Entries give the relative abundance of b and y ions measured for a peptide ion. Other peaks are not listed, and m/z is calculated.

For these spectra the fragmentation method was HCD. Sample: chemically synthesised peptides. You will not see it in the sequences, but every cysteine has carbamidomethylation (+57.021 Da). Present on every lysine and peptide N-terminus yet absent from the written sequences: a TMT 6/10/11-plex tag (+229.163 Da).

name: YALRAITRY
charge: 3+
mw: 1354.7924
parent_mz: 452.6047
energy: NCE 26
mz_array: [182.081, 367.232, 393.234, 402.750, 439.230, 446.772, 459.292, 464.271, 482.290, 509.816, 552.314, 577.355, 623.351]
intensity_array: [21, 68, 21, 11, 57, 4, 32, 100, 18, 39, 39, 46, 89]
ann: ["y1", "b4++", "b1", "b5++", "y3", "y7++", "b6++", "b2", "y8++", "b7++", "y4", "b3", "y5"]

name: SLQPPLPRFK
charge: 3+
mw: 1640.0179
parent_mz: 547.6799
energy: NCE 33
mz_array: [317.202, 376.276, 388.753, 430.286, 493.821, 523.344, 542.347, 558.345, 559.848, 606.377, 633.382, 662.919, 865.534, 1083.688]
intensity_array: [12, 10, 15, 14, 3, 18, 75, 100, 17, 14, 4, 13, 13, 8]
ann: ["b1", "y1", "y4++", "b2", "y6++", "y2", "y7++", "b3", "b8++", "y8++", "b9++", "y9++", "b6", "y7"]

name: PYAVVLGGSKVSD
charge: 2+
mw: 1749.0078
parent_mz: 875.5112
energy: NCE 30
mz_array: [490.286, 561.323, 660.392, 715.942, 759.460, 764.435, 765.476, 808.992, 821.457, 872.544, 878.478, 929.566, 991.562, 1073.619, 1090.631, 1189.699, 1260.736, 1423.799]
intensity_array: [34, 77, 100, 57, 94, 17, 99, 72, 26, 72, 97, 20, 71, 6, 64, 42, 22, 8]
ann: ["b2", "b3", "b4", "b10++", "b5", "y5", "b11++", "b12++", "y6", "b6", "y7", "b7", "y8", "b9", "y9", "y10", "y11", "y12"]

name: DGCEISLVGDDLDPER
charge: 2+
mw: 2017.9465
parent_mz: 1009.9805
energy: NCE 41
mz_array: [175.119, 304.162, 345.197, 401.214, 402.219, 562.249, 629.325, 691.292, 744.352, 804.376, 891.408, 1004.492, 1103.560]
intensity_array: [34, 2, 10, 100, 15, 7, 5, 18, 3, 7, 9, 4, 1]
ann: ["y1", "y2", "b1", "y3", "b2", "b3", "y5", "b4", "y6", "b5", "b6", "b7", "b8"]

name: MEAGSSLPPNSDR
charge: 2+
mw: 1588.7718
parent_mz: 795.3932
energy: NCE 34
mz_array: [175.119, 290.146, 361.211, 377.178, 490.253, 561.290, 588.274, 618.312, 685.326, 705.344, 792.376, 798.410, 885.442, 905.460, 972.474, 1002.513, 1029.496, 1100.533, 1229.576, 1415.667]
intensity_array: [74, 4, 38, 8, 49, 21, 8, 10, 86, 18, 62, 12, 10, 100, 12, 6, 27, 34, 32, 19]
ann: ["y1", "y2", "b1", "y3", "b2", "b3", "y5", "b4", "y6", "b5", "b6", "y7", "y8", "b7", "y9", "b8", "y10", "y11", "y12", "b12"]

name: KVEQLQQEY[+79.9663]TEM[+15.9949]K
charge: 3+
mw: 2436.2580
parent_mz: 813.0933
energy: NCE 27
mz_array: [376.276, 408.273, 472.302, 523.311, 528.845, 592.874, 627.270, 652.354, 656.903, 691.299, 721.424, 753.401, 842.939, 893.463, 957.984, 996.431, 1031.502, 1125.474, 1184.740]
intensity_array: [39, 24, 35, 21, 54, 100, 27, 16, 62, 20, 87, 24, 46, 17, 34, 20, 16, 19, 17]
ann: ["y1", "b3++", "b4++", "y2", "b5++", "b6++", "y7++", "y3", "b7++", "y8++", "b8++", "y4", "b9++", "b10++", "b11++", "y5", "b12++", "y6", "b6"]

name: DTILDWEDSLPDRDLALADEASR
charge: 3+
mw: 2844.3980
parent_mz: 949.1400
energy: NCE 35
mz_array: [175.119, 262.151, 333.188, 345.197, 446.245, 462.231, 559.329, 577.258, 608.818, 648.295, 672.413, 714.857, 761.379, 771.400, 787.440, 814.916, 832.416, 872.429, 945.500, 950.960, 973.519, 1007.502, 1029.990, 1043.021, 1060.527, 1087.503, 1099.562, 1102.562, 1144.046, 1192.595, 1200.588, 1216.628, 1217.589, 1251.111, 1257.116, 1304.621, 1336.151, 1417.705, 1629.785]
intensity_array: [28, 3, 28, 31, 28, 79, 34, 7, 41, 10, 28, 10, 10, 3, 100, 76, 10, 14, 31, 10, 17, 3, 41, 7, 14, 3, 7, 10, 7, 17, 7, 3, 34, 7, 3, 10, 7, 7, 3]
ann: ["y1", "y2", "y3", "b1", "b2", "y4", "b3", "y5", "y11++", "y6", "b4", "y13++", "y7", "y14++", "b5", "y15++", "y8", "y16++", "y9", "b14++", "b6", "b15++", "y18++", "b16++", "y10", "y19++", "b17++", "b7", "y20++", "b19++", "y21++", "y11", "b8", "y22++", "b20++", "b9", "b22++", "b10", "b12"]

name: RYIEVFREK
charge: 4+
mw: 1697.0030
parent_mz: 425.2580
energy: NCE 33
mz_array: [193.639, 270.167, 275.171, 331.213, 331.713, 376.276, 386.271, 396.234, 398.571, 404.748, 441.585, 445.768, 454.282, 505.318, 518.803, 519.303, 549.335, 575.345, 656.877, 661.875, 791.461, 890.530]
intensity_array: [21, 1, 4, 4, 6, 35, 3, 59, 17, 20, 5, 49, 54, 40, 100, 64, 3, 21, 14, 2, 7, 2]
ann: ["b1++", "y4+++", "b2++", "y3++", "b3++", "y1", "b1", "b4++", "b7+++", "y4++", "b8+++", "b5++", "y5++", "y2", "y6++", "b6++", "b2", "y7++", "y8++", "b8++", "b4", "b5"]

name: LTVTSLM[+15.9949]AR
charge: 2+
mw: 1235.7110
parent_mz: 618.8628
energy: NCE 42
mz_array: [175.119, 246.156, 343.254, 444.302, 543.370, 644.418, 731.450, 793.424, 844.534, 894.471]
intensity_array: [100, 39, 68, 54, 40, 40, 69, 2, 22, 3]
ann: ["y1", "y2", "b1", "b2", "b3", "b4", "b5", "y7", "b6", "y8"]

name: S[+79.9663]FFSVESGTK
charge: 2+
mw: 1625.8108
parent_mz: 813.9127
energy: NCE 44
mz_array: [376.276, 397.169, 477.323, 534.345, 621.377, 691.305, 750.419, 849.488, 936.520, 1083.588, 1230.657]
intensity_array: [100, 35, 27, 47, 71, 5, 37, 13, 20, 6, 3]
ann: ["y1", "b1", "y2", "y3", "y4", "b3", "y5", "y6", "y7", "y8", "y9"]

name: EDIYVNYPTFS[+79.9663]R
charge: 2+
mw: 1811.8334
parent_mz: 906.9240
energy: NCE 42
mz_array: [175.119, 359.213, 474.240, 587.324, 750.387, 849.456, 963.498, 1126.562]
intensity_array: [12, 18, 100, 42, 52, 23, 23, 4]
ann: ["y1", "b1", "b2", "b3", "b4", "b5", "b6", "b7"]